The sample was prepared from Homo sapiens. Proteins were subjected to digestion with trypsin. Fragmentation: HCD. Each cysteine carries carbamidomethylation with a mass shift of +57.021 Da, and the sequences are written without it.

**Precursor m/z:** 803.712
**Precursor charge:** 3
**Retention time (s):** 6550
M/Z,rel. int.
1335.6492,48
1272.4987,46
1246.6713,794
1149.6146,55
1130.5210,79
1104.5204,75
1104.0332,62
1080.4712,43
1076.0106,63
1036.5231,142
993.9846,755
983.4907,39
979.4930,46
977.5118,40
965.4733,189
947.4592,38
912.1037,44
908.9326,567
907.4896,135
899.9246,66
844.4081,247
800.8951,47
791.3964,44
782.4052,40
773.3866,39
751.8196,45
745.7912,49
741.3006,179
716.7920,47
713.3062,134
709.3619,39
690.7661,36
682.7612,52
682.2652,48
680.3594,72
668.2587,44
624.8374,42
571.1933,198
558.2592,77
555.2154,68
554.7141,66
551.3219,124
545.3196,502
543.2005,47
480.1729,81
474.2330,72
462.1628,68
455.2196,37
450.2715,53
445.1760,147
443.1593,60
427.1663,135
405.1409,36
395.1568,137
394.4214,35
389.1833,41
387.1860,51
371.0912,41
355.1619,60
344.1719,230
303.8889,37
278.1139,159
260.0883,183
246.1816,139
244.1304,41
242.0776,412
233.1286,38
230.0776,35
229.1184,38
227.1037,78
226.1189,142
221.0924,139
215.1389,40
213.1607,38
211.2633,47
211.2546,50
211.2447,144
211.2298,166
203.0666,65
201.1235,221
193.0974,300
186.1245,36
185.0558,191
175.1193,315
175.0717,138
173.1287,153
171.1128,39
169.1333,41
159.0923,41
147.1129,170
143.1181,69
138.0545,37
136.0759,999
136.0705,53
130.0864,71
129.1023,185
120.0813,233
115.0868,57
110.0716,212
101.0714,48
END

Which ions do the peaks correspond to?
136.08 immonium Y
1246.67 y11
993.98 y18²⁺
908.93 y16²⁺
242.08 b3-H2O
193.10 int(GY-CO)
844.41 y15²⁺
120.08 immonium F
201.12 int(EV-CO)
110.07 immonium H
185.06 b2-H2O
965.47 y17²⁺
129.10 y1-H2O
260.09 b3
147.11 y1
278.11 int(GYG)
1036.52 y9
221.09 int(GY)
246.18 y2
175.07 a2
907.49 y8
551.32 y5
480.17 b5
680.36 y6
130.09 y1-NH3
143.12 int(GI-CO)
462.16 b5-H2O
899.92 y16-H2O²⁺
203.07 b2
1104.03 y20²⁺
1149.61 y10
450.27 y4
387.19 int(GIES)
101.07 immonium Q
800.90 y14²⁺
751.82 b14²⁺
791.40 y7-NH3
171.11 int(GI)
229.12 int(EV)
405.14 b4-H2O

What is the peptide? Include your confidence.
DSGYGIESCGHPIEVQQ[Deamidated]TGFVK
ID confidence: fairly confident, 90%

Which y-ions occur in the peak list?
y1, y2, y4, y5, y6, y8, y9, y10, y11, y14, y15, y16, y17, y18 and y20.